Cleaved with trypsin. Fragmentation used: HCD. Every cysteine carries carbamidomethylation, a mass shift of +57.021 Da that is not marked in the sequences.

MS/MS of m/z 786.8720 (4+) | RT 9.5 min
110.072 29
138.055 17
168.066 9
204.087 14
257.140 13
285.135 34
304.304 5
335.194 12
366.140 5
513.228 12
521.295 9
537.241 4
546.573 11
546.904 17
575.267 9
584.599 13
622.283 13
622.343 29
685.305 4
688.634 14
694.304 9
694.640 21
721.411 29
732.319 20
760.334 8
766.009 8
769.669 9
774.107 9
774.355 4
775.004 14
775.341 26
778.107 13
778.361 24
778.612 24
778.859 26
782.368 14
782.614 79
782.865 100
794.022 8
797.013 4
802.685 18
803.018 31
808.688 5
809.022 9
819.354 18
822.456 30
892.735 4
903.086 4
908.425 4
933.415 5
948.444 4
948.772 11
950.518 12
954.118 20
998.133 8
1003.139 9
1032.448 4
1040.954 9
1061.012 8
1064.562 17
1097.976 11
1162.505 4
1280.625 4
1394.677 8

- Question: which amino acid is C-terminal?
  K = lysine.

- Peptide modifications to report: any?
  None.

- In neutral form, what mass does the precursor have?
  Take the m/z, subtract 1.00728, multiply what remains by 4, and you get 3143.459 Da.

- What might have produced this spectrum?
  HFHSHNHQHSHNHLNSENQTVTSVSTK [confident, 99%]

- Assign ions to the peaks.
  y_3	335.19
y_5	521.30
y_6	622.34
y_7	721.41
y_8	822.46
y_9	950.52
y_10	1064.56
y_12	1280.63
y_13	1394.68
y_24+++	908.43
y_25+++	954.12
y_26+++	1003.14
b_2	285.14
b_6	760.33
b_8++	513.23
b_9	1162.51
b_13++	819.35
b_13+++	546.57
b_15+++	622.28
b_17++	1040.95
b_17+++	694.30
b_18++	1097.98
b_18+++	732.32
b_19+++	775.00
b_20+++	808.69
b_17-NH3++	1032.45
a_2	257.14
precursor-H2O++++	782.37
precursor-NH3++++	782.61
Imm-H	110.07
b_13+++ 13C	546.90
b_17+++ 13C	694.64
b_19+++ 13C	775.34
precursor-NH3++++ 13C	782.87
b_20+++ 13C	809.02

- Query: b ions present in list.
  b2, b6, b8, b9, b13, b15, b17, b18, b19 and b20.